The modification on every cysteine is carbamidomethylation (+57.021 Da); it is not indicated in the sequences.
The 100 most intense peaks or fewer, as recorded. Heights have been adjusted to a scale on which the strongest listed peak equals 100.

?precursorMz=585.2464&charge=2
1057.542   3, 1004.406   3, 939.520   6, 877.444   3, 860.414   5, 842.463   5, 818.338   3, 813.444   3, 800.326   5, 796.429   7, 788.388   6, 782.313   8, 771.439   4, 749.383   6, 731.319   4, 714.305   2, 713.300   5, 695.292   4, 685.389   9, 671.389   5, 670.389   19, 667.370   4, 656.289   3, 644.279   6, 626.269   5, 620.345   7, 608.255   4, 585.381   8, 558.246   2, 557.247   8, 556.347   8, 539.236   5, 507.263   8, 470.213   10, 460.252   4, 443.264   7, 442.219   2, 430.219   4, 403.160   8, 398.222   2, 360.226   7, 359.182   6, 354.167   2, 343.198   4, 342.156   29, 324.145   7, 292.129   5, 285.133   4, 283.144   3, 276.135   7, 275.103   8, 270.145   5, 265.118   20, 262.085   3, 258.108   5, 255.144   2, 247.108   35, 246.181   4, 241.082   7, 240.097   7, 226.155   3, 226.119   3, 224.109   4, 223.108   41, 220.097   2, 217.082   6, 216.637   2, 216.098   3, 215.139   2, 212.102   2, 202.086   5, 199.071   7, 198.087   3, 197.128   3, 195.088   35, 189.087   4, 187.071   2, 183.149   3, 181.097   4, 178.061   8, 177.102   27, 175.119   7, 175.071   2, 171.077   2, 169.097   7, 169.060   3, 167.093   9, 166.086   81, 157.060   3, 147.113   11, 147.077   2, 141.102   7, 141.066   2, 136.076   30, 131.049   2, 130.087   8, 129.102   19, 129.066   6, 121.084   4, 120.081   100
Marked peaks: 166.09 y1, 223.11 y2, 195.09 b2, 342.16 b3, 470.21 b4, 557.25 b5, 644.28 b6, 818.34 b8, 1004.41 b10, 324.15 b3-H2O, 539.24 b5-H2O, 626.27 b6-H2O, 713.30 b7-H2O, 800.33 b8-H2O, 167.09 a2, 442.22 a4, 147.08 int. SS-CO, 157.06 int. SS-H2O, 169.06 int. EG-H2O, 175.07 int. SS, 187.07 int. EG, 189.09 int. SE-CO, 198.09 int. QS-H2O, 199.07 int. SE-H2O, 216.10 int. QS, 217.08 int. SE, 276.14 int. FQ, 285.13 int. HF, 120.08 immonium F, 121.08 immonium F isotope, 224.11 y2 isotope, 558.25 b5 isotope, 714.31 b7-H2O isotope
ID: GHFQSSSSEGF
Probability: 99%
Modified residues: none
Matched intensity: 48%
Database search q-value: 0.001
Specificity: one end was not made by the enzyme
Order not shown by the fragments: G1-H2

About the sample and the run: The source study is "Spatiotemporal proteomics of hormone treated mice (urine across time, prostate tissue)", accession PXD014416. Taxon: Mus musculus. The sample: material: prostate; treatment: untreated; time: 8 weeks. The digesting enzyme was trypsin. Fragmentation by HCD; spectra measured on Q Exactive.